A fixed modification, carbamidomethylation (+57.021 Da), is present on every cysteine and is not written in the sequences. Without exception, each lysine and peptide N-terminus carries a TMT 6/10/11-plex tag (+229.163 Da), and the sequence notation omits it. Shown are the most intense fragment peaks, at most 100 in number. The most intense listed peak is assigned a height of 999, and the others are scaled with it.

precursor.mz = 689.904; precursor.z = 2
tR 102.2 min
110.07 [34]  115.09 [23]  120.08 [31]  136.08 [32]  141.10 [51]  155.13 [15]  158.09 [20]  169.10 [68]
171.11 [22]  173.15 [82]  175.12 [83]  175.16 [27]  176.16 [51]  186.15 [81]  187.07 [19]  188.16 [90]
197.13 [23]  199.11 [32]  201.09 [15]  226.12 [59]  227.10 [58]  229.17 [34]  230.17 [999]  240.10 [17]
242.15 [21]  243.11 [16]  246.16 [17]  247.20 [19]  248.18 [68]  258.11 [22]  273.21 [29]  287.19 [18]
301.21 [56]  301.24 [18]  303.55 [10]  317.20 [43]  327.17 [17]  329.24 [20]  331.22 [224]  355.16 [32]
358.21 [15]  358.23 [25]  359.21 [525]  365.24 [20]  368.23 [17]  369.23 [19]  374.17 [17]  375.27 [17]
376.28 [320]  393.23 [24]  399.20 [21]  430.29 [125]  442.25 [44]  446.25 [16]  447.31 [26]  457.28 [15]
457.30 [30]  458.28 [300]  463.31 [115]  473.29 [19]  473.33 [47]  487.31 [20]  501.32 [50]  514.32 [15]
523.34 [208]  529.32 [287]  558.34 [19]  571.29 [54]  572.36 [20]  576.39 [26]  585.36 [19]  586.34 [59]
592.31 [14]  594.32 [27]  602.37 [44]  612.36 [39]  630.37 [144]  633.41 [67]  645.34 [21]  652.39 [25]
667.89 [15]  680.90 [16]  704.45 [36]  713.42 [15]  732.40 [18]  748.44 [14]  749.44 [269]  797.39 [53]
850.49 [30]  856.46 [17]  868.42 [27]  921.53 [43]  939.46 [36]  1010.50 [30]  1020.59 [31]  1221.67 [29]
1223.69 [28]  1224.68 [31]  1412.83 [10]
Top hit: EVATPEFK [very strong, 99%]
Elemental formula: C58[13C]8H105N11[15N]2O18 | Calculated monoisotopic mass: 1377.7910 Da | Intensity explained: 62% | Bonds covered: 7 of 7 | Source protein: Serine hydroxymethyltransferase (EMIHUDRAFT_433725, R1DPF5) | Organism: Emiliania huxleyi | Neutral mass: 1377.793 Da | Order taken from the database: none
Interpreted peaks:
mz,ion
120.08,immonium F
171.11,int VA
199.11,int TP
227.10,int PE
230.17,intact tag
331.22,a1
359.21,b1
374.17,int PEF
376.28,y1
430.29,a2
458.28,b2
501.32,a3
523.34,y2
529.32,b3
602.37,a4
612.36,b4-H2O
630.37,b4
652.39,y3
680.90,p-H2O²⁺
749.44,y4
850.49,y5
856.46,b6
921.53,y6
1020.59,y7
Apparently also in the isolation window: PDEPEAAAPAGEAGLSK, charge 3, m/z 690.04; its peaks: b2 442.25, y2 463.31, b3 571.29, y3 576.39, y4 633.41, y5 704.45, b5 797.39, b6 868.42, b7 939.46, b8 1010.50

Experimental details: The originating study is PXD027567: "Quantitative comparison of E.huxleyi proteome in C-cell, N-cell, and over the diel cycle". organism=Emiliania huxleyi. Protein digestion was performed with trypsin. Acquisition details: instrument Q Exactive HF, fragmentation HCD.